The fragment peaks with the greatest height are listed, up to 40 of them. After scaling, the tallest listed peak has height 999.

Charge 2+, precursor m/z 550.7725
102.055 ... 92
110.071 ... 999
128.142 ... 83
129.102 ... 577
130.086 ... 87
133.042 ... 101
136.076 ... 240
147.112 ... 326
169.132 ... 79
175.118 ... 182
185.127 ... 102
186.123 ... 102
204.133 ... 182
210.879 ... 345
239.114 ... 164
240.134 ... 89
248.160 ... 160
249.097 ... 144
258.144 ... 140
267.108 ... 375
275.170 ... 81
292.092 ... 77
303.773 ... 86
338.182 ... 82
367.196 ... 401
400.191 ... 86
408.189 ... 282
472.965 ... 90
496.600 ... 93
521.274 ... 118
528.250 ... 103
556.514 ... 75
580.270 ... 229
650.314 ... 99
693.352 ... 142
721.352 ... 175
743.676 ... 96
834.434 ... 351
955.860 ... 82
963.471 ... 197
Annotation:
102.055  E immonium
110.071  H immonium
129.102  y1-H2O+
130.086  y1-NH3+
133.042  C(cam) immonium
147.112  y1+
185.127  LA internal
239.114  a2+
248.160  y2+
249.097  b2-H2O+
267.108  b2+
408.189  y3+
521.274  y4+
580.270  b5+
650.314  y5+
693.352  b6+
721.352  y6+
834.434  y7+
963.471  y8+
Proposed sequence: HELAEIC(cam)TK
Probability correct: 0.99
Other possibilities: nothing close
Mods: carbamidomethylation on C7
Precursor error: -2.5 ppm
Matched intensity: 63%
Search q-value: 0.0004
Protein match: N-acetylgalactosamine kinase-like (LOC116295842, A0A6P8HWA6)

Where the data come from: Organism of origin: Actinia fragacea. Sample details: extract: SDT buffer protein extract, trypsin digest. Proteins were proteolysed with trypsin. Which instrument and fragmentation? Q Exactive HF and HCD.